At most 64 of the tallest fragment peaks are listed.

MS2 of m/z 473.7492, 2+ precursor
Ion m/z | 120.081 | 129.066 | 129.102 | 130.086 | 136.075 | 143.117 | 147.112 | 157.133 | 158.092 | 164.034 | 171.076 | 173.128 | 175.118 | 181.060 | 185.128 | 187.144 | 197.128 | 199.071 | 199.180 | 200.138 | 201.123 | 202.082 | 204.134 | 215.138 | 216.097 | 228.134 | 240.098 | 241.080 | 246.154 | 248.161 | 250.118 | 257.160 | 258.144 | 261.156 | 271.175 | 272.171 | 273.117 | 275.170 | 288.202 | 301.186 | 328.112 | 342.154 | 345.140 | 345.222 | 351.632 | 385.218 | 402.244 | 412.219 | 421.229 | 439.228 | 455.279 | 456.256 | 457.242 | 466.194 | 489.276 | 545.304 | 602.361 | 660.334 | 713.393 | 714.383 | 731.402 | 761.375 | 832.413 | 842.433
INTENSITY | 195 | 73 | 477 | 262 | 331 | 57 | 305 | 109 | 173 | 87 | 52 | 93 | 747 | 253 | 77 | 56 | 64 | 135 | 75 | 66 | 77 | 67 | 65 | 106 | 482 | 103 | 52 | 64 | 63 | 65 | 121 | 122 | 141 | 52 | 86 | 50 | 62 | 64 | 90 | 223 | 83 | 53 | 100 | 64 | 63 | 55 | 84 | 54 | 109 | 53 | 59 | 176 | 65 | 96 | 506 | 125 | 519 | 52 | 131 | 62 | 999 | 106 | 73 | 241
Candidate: SQELSNLR, secure
PTMs: none
Molecular formula: C38H67N13O15
Calculated mass: 945.4880 Da
Precursor mass error: -4.3 ppm
Bond coverage: 6 of 7
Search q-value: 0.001
From protein: Golgin subfamily A member 5 (Golga5, Q9QYE6)
Position in protein: 219-226
Species: Mus musculus
Observed mass: 945.484 Da
Residues whose order the peaks leave open: S1-Q2
Annotation:
158.092,y1-NH3+
173.128,int(LS-CO)
175.118,y1+
199.071,b2-NH3+
200.138,int(NL-CO)
201.123,int(LS)
202.082,int(SN)
216.097,b2+
228.134,int(NL)
271.175,y2-NH3+
288.202,y2+
328.112,b3-NH3+
345.140,b3+
385.218,y3-NH3+
402.244,y3+
421.229,y7-H2O++
489.276,y4+
602.361,y5+
713.393,y6-H2O+
731.402,y6+
842.433,y7-NH3+

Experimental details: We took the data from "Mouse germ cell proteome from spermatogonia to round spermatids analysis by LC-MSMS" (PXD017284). The sample was obtained from Mus musculus. Proteins were subjected to digestion with trypsin. Instrument = Q Exactive HF; fragmentation = HCD.